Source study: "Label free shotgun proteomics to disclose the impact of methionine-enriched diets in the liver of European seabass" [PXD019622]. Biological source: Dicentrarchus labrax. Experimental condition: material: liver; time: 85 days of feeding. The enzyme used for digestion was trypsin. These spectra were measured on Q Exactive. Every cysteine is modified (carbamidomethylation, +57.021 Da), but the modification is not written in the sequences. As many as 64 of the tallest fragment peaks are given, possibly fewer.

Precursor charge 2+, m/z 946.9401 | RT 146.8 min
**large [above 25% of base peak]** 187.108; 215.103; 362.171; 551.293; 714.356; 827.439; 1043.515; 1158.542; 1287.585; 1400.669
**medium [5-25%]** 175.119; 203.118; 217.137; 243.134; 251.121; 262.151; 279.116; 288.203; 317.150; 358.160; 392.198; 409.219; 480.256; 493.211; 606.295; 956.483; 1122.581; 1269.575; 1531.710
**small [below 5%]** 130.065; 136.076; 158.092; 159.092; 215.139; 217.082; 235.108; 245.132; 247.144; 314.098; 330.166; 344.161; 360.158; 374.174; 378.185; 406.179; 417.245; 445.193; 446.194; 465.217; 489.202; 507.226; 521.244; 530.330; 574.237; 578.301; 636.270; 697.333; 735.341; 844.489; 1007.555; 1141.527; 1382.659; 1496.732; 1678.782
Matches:
  DVFMLEDSELYAAFSR	99%
Formula: C85H125N19O28S; Monoisotopic mass: 1891.8662 Da; Mass error: -0.3 ppm; Explained intensity: 90%; Observed mass: 1891.866 Da
Assigned peaks:
imm Y: 136.076
y1-NH3: 158.092
y1: 175.119
a2: 187.108
b2: 215.103
int LE-CO: 215.139
int SE: 217.082
int ML-CO: 217.137
int YA: 235.108
int LE: 243.134
int ML: 245.132
int VF: 247.144
int FM-CO: 251.121
y2: 262.151
int FM: 279.116
int SEL: 330.166
b3-H2O: 344.161
int LED: 358.160
b3: 362.171
int MLE: 374.174
int VFM: 378.185
int FML: 392.198
y3: 409.219
int LEDS: 445.193
a4: 465.217
y4: 480.256
int MLED: 489.202
b4: 493.211
int FMLE: 521.244
y5: 551.293
a5: 578.301
b5: 606.295
y6-NH3: 697.333
y6: 714.356
b6: 735.341
y7: 827.439
y8: 956.483
y9: 1043.515
y10: 1158.542
y11-H2O: 1269.575
y11: 1287.585
y12-H2O: 1382.659
y12: 1400.669
y13: 1531.710
y14: 1678.782